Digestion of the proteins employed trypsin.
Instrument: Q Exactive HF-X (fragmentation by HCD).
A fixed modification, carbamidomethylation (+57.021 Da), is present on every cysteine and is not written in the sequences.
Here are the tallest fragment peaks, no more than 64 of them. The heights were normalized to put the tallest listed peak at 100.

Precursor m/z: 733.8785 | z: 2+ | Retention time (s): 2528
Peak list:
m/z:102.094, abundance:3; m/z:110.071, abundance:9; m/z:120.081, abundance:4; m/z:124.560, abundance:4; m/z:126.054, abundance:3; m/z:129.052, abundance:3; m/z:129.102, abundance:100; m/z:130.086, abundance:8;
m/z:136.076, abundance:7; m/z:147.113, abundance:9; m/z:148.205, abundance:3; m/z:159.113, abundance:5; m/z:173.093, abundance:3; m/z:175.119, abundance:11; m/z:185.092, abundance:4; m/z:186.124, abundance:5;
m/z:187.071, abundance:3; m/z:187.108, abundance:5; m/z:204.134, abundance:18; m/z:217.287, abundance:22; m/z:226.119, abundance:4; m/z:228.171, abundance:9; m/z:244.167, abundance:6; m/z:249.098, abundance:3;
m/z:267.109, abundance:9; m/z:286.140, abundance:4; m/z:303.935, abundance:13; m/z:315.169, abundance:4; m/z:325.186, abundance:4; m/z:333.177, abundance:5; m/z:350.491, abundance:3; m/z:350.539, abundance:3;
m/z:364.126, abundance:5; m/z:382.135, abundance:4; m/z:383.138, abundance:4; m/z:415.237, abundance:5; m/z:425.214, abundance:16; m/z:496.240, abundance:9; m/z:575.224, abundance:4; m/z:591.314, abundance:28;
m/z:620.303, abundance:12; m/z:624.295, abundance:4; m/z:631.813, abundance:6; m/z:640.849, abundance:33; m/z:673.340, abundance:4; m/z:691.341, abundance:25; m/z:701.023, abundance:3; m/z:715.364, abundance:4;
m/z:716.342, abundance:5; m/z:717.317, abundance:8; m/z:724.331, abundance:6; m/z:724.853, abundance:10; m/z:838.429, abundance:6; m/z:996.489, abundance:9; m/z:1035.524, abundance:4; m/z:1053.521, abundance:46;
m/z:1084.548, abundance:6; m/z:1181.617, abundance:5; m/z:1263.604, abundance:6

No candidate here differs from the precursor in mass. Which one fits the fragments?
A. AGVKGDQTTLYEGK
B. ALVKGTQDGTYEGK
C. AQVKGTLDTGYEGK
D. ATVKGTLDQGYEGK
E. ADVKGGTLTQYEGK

Candidate E. The b and y ion matches total 6 for A, 5 for B, 5 for C, 6 for D and 14 for E.

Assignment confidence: secure, 99%
What each peak is:
* 129.102 = y1-H2O
* 130.086 = y1-NH3
* 136.076 = Y immonium
* 147.113 = y1
* 186.124 = y2-H2O
* 187.071 = b2
* 187.108 = y2-NH3
* 204.134 = y2
* 286.140 = b3
* 315.169 = b7 2+
* 333.177 = y3
* 496.240 = y4
* 591.314 = y11 2+
* 624.295 = y5
* 640.849 = y12 2+
* 838.429 = y7
* 996.489 = y9
* 1053.521 = y10
* 1181.617 = y11